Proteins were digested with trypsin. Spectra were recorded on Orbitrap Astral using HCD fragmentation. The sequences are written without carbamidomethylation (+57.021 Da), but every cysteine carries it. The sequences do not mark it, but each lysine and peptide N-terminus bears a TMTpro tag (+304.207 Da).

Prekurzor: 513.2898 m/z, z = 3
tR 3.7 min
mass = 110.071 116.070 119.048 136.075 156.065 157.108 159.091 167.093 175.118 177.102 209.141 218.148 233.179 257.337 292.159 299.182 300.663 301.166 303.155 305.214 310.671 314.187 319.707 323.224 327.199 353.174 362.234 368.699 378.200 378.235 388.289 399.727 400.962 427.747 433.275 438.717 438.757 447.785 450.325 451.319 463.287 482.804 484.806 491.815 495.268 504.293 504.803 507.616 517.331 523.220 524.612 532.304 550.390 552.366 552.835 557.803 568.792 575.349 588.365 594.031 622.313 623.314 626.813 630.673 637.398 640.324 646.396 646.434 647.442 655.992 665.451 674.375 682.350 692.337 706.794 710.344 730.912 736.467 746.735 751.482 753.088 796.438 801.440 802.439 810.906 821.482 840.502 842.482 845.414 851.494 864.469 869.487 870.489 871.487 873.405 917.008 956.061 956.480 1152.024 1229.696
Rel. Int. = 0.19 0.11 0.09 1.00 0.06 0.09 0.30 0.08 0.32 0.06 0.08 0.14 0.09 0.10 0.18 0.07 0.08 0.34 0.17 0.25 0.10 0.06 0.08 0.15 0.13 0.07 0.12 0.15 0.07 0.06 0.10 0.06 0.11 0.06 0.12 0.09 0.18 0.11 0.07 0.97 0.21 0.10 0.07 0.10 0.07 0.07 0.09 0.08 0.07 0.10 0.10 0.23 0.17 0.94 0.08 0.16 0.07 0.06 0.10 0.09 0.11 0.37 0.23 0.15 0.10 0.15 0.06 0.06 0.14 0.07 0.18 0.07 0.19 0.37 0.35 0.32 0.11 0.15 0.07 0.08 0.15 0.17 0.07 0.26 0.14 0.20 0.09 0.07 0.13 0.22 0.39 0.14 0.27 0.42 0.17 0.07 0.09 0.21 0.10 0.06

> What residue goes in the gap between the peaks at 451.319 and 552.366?
The gap is 101.047, which matches threonine (T), residue mass 101.048.

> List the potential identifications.
GTCSYLTK
Probability: 0.99
Could also be: none found

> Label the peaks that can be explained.
136.08: Y immonium
305.21: intact tag
362.23: b(1)
378.20: int YLT
451.32: y(1)
463.29: b(2)
507.62: precursor-17^3
552.37: y(2)
623.31: b(3)
647.44: y(3)-18
665.45: y(3)
682.35: a(4)
692.34: b(4)-18
710.34: b(4)
845.41: a(5)
873.41: b(5)

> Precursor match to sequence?
The mass error is +0.6 ppm, as the calculated m/z is 513.2895.

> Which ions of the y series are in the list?
y1, y2 and y3.

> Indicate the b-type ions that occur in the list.
b1, b2, b3, b4 and b5.

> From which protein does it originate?
Phosphorylase b kinase regulatory subunit beta (PHKB, Q93100), residues 1064 to 1071.